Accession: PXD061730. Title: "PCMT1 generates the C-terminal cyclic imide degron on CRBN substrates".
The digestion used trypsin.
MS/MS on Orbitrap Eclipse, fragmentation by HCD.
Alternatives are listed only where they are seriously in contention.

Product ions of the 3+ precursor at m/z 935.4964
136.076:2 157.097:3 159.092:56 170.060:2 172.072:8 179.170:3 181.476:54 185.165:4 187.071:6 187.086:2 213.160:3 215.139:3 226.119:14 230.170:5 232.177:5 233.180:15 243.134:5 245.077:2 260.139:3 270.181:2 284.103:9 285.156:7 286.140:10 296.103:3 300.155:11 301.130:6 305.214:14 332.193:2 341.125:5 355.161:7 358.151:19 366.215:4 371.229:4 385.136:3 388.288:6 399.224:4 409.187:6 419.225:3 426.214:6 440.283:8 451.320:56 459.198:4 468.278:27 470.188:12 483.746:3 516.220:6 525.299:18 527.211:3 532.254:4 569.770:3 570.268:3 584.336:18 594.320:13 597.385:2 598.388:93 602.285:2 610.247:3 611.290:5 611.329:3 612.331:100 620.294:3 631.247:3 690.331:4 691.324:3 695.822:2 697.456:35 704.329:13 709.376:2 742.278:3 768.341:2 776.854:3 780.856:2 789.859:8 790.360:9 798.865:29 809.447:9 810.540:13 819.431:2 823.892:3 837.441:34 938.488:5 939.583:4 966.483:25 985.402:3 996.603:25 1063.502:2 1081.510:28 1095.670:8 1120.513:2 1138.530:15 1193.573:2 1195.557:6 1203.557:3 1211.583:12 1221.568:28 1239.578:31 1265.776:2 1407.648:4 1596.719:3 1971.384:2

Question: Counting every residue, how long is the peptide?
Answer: 20 residues.

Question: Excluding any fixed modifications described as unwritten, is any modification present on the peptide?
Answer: Yes, it has a TMTpro tag on the N-terminus and a TMTpro tag on K20.

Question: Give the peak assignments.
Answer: 136.076 = immonium Y, 157.097 = internal VG, 159.092 = immonium W, 172.072 = internal NG, 185.165 = internal LV-CO, 187.071 = internal GE, 213.160 = internal LV, 215.139 = internal EL-CO, 226.119 = internal PQ, 243.134 = internal EL, 245.077 = internal ED, 270.181 = internal GLV, 285.156 = internal NGL, 286.140 = internal VGE, 300.155 = internal GEL, 301.130 = internal WN, 305.214 = cleaved tag, 355.161 = internal PQE, 358.151 = internal WNG, 399.224 = internal LVGE, 440.283 = a1, 451.320 = y1, 459.198 = internal GTWN, 468.278 = b1, 470.188 = internal PQED, 525.299 = b2, 527.211 = internal PQEDG, 584.336 = a3, 594.320 = b3-H2O, 598.388 = y2, 612.331 = b3, 697.456 = y3, 709.376 = b4, 809.447 = a5, 810.540 = y4, 819.431 = b5-H2O, 837.441 = b5, 938.488 = a6, 939.583 = y5, 966.483 = b6, 996.603 = y6, 1063.502 = b7-H2O, 1081.510 = b7, 1095.670 = y7, 1120.513 = b8-H2O, 1138.530 = b8, 1211.583 = a9, 1221.568 = b9-H2O, 1239.578 = b9, 1265.776 = y9, 1407.648 = b10-H2O, 1596.719 = b12

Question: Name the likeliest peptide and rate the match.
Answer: (tmtpro)-YGSPQEDGTWNGLVGELVFK(tmtpro)
Certainty: confident, 99%

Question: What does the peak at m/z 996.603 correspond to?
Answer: Peak at m/z 996.603, assigned y6: the last 6 residues (GELVFK), charge 1+.

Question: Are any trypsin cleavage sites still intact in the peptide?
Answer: Zero missed sites.

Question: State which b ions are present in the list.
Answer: b1, b2, b3, b4, b5, b6, b7, b8, b9 and b12.

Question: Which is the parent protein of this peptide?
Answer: Glutamate receptor ionotropic, delta-2 (GRID2, O43424, Homo sapiens), residues 496 to 515 (shared; other genes: 1).